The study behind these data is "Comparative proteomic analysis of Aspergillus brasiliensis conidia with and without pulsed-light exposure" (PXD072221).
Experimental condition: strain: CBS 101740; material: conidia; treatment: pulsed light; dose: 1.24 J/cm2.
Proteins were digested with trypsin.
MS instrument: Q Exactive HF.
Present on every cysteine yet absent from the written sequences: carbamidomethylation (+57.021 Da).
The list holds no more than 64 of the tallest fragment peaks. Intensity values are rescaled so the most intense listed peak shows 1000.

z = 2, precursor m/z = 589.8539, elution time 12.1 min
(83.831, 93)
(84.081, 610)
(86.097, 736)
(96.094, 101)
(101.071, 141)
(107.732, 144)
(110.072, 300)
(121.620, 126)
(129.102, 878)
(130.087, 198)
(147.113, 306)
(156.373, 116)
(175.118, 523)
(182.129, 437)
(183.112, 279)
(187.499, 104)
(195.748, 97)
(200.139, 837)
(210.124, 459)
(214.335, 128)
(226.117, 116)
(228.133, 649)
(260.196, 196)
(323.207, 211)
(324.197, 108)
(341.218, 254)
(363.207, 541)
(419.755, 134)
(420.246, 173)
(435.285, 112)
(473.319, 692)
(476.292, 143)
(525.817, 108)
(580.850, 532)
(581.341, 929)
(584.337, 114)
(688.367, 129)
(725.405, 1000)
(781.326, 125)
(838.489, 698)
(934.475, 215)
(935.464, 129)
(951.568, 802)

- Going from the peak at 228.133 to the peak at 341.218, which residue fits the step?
  Taking the difference yields 113.085, in agreement with leucine or isoleucine (L/I), residue mass 113.084.

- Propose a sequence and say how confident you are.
  QVIIHDGKIR
Certainty: 99%

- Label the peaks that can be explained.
  84.081 Imm-K-NH3, 86.097 Imm-L/I, 101.071 a(1), 110.072 Imm-H, 175.118 y(1), 200.139 a(2), 210.124 b(2)-H2O, 228.133 b(2), 323.207 b(3)-H2O, 324.197 b(3)-NH3, 341.218 b(3), 363.207 y(6)(2+), 419.755 y(7)(2+), 473.319 y(4), 476.292 y(8)(2+), 525.817 y(9)(2+), 580.850 parent-H2O(2+), 581.341 parent-NH3(2+), 688.367 b(6)-H2O, 725.405 y(6), 838.489 y(7), 951.568 y(8)

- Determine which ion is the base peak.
  The peak at m/z 725.405 belongs to y(6), i.e. the last 6 residues (HDGKIR), charge 1+.

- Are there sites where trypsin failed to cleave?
  Yes, 1; the enzyme did not cut after K8.